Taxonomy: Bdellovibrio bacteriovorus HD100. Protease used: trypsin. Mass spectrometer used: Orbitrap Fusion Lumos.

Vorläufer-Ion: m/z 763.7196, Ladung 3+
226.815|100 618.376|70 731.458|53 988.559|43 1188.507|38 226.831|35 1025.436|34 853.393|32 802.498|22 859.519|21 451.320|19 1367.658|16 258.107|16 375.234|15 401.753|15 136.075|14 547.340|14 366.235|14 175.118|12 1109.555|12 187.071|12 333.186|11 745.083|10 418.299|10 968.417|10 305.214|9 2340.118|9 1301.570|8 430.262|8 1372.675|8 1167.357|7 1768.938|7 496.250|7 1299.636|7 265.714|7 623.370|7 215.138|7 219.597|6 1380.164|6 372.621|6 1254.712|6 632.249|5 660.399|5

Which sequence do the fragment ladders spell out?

For precursor m/z 763.7196 and charge 3+: neutral mass 2288.137 Da.

y ions, from the C-terminus, starting at water plus a proton (19.018):
y1 175.118: +156.100 = R
y3 333.186: +158.068 = a gap (could be A + S, or G + T, in either order)
y4 496.250: +163.064 = Y
y 853.393: +357.143 = an unread stretch
y 968.417: +115.024 = D
y 1025.436: +57.019 = G
y 1188.507: +163.071 = Y
Delta mass, final y ion to intact peptide (MH+): 1100.64 = an unread stretch

Start at 1.007 (a proton) and follow the b series from the N-terminus:
b1 418.299: +417.292 = L/I with the terminal +304.21
b2 547.340: +129.041 = E
b3 618.376: +71.036 = A
b4 731.458: +113.082 = L/I
b5 802.498: +71.040 = A
b6 859.519: +57.021 = G
b7 988.559: +129.040 = E

Given the precursor mass, the b ion at 988.559 and the y ion at 1188.507 break bonds that are 113.09 apart: L/I

The steps fix [TMTpro]-LEALAGELYGD[gap 357.143]Y[gap 158.068]R, where a mass stands for residues that they leave open. Read L as L or I.

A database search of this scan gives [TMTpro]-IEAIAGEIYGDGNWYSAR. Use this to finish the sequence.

The gap of 357.143 is GNW, calculated 357.144.
The gap of 158.068 is SA, calculated 158.069.
Its calculated mass is 2288.140 Da, and the precursor gives 2288.137.

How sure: near certain, 99%
Peaks accounted for: 175.12 is y1+, 333.19 is y3+, 496.25 is y4+, 853.39 is y7+, 968.42 is y8+, 1025.44 is y9+, 1188.51 is y10+, 418.30 is b1+, 547.34 is b2+, 618.38 is b3+, 731.46 is b4+, 802.50 is b5+, 859.52 is b6+, 988.56 is b7+, 187.07 is internal-GE, 258.11 is internal-AGE, 136.08 is imm Y, 305.21 is tag ion